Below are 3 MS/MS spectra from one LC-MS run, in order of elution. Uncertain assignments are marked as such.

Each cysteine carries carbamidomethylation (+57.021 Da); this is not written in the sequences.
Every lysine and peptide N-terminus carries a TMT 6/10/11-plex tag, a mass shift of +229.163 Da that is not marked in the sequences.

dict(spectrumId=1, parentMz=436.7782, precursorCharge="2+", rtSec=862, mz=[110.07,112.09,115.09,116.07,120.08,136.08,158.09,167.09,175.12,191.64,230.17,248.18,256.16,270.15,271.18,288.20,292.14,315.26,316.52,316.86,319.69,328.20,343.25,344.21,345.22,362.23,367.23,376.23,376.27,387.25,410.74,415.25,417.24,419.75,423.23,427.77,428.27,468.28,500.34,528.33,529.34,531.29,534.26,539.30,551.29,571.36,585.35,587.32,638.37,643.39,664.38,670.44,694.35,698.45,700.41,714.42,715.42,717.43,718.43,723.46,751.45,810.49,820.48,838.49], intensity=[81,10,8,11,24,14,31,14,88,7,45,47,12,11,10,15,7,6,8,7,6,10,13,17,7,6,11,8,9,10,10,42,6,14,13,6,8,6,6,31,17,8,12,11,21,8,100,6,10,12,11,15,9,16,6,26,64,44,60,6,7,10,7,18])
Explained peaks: 175.12 = y1 +R; 288.20 = y2 +I; 345.22 = y3 +G; 415.25 = b3 +GAG; 528.33 = b4 +L; 585.35 = b5 +G; 158.09 = y1-NH3; 271.18 = y2-NH3; 328.20 = y3-NH3; 387.25 = a3; 500.34 = a4; 427.77 = parent-H2O²⁺; 428.27 = parent-NH3²⁺; 112.09 = imm(R-NH3); 230.17 = tag ion
Proposed peptide: GAGLGIR
Conf.: unlikely
Measured neutral mass: 871.542 Da

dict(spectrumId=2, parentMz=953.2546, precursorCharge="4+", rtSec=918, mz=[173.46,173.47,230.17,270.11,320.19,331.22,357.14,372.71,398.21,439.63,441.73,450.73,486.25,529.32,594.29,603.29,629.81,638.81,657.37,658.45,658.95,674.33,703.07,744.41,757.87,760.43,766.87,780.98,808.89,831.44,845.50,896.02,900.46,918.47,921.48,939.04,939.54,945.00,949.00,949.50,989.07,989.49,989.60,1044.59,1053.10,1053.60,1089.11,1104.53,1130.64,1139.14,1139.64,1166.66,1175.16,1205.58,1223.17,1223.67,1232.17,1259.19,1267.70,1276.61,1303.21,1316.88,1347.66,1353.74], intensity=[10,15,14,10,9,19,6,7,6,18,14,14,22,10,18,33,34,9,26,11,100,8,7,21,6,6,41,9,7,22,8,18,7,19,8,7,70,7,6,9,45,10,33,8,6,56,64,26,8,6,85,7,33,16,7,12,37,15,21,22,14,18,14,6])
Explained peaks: none
Proposed peptide: no peptide assigned
Measured neutral mass: 3808.989 Da

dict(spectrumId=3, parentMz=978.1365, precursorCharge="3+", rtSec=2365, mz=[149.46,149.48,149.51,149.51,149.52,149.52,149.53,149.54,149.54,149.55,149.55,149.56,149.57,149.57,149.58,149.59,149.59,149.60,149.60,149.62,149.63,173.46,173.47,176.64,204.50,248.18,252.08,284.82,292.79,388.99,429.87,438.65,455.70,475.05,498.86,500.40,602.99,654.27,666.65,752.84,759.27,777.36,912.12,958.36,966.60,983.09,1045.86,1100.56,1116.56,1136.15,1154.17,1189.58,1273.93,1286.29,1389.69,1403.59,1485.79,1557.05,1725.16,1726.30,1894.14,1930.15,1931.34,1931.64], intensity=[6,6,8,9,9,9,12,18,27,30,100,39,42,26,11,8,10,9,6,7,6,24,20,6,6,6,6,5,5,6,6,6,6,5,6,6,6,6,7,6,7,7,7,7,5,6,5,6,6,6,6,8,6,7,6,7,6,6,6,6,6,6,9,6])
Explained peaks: none
Proposed peptide: no confident match
Measured neutral mass: 2931.388 Da

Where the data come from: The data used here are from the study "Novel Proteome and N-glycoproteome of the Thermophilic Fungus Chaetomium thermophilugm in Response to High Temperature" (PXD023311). Source organism: Thermochaetoides thermophila. Recorded for this sample: strain: CGMCC 3.17990; material: mycelium; medium: CCM medium; time: 3 days growth; temperature: 30, 50 and 55 °C mixed in one TMT set; fraction: 6. enzyme=trypsin. Spectra were recorded on Q Exactive Plus using HCD fragmentation.